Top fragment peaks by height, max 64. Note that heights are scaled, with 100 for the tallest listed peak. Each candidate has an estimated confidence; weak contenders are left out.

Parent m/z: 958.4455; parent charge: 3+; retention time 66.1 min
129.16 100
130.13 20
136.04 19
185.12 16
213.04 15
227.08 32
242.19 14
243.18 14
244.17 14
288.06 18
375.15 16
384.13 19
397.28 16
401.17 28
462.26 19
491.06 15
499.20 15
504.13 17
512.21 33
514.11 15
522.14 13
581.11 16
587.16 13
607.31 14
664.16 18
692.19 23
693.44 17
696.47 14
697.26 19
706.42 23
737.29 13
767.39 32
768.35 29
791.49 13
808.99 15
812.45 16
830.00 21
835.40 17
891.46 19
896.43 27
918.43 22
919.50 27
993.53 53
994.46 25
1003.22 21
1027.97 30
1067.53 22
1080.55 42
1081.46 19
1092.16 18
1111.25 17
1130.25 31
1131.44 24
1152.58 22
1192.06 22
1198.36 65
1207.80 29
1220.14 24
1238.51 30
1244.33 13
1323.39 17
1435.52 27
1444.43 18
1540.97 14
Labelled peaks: [(401.17, "y3"), (514.11, "y4"), (767.39, "y7"), (896.43, "y8"), (993.53, "y9"), (1080.55, "y10"), (1238.51, "y12"), (692.19, "b5"), (918.43, "b7"), (129.16, "a1"), (384.13, "y3-NH3 or y7^2"), (136.04, "imm. Y"), (994.46, "y9 M+1"), (1081.46, "y10 M+1")]
Best hit: RYWGEPEPDPYNMSASPEPGVLPER (confidence 90%)
Modifications: none
Elemental formula: C128H185N33O41S
Theoretical neutral mass: 2872.3126 Da
Cleavages seen: 9 of 24
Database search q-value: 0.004
Protein: NADH dehydrogenase [ubiquinone] 1 beta subcomplex subunit 7 (ndufb7.L, Q6GPC4)
Location: 8-32
Protein's organism: Xenopus laevis
Order not fixed by the main ion series: R1-E5, P6-E7, P8-M13, S14-A15, P19-V21, P23-R25

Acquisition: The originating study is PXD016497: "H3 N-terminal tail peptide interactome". Taxonomy: Xenopus laevis. Proteins were cut into peptides with trypsin. Recorded with HCD fragmentation (instrument: Orbitrap Fusion). Fragment masses are of low resolution, good to about 0.5 m/z.